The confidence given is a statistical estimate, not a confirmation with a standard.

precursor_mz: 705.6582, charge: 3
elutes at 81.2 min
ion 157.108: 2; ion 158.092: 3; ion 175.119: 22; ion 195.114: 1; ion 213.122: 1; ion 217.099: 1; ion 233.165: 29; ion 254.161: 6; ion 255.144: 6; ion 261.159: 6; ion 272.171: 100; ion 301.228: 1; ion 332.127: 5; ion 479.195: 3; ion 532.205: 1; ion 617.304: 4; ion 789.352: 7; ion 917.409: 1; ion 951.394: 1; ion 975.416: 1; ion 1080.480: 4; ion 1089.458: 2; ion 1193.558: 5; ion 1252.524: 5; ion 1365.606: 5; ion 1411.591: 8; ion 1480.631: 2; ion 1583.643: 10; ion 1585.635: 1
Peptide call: FICDIYNADRTPFDGDPR 0.60
Measured neutral mass: 2113.953 Da
Assignments: y1-H2O = 157.11 | y1-NH3 = 158.09 | y1 = 175.12 | int IC = 217.10 | a2 = 233.17 | y2-H2O = 254.16 | y2-NH3 = 255.14 | b2 = 261.16 | y2 = 272.17 | int ICD = 332.13 | b4 = 479.20 | int PFDGD = 532.21 | b10-H2O = 1193.56

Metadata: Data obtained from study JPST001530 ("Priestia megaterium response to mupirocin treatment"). The sample is from Priestia megaterium NBRC 15308 = ATCC 14581. Proteins were cut into peptides with trypsin. These spectra were measured on Q Exactive.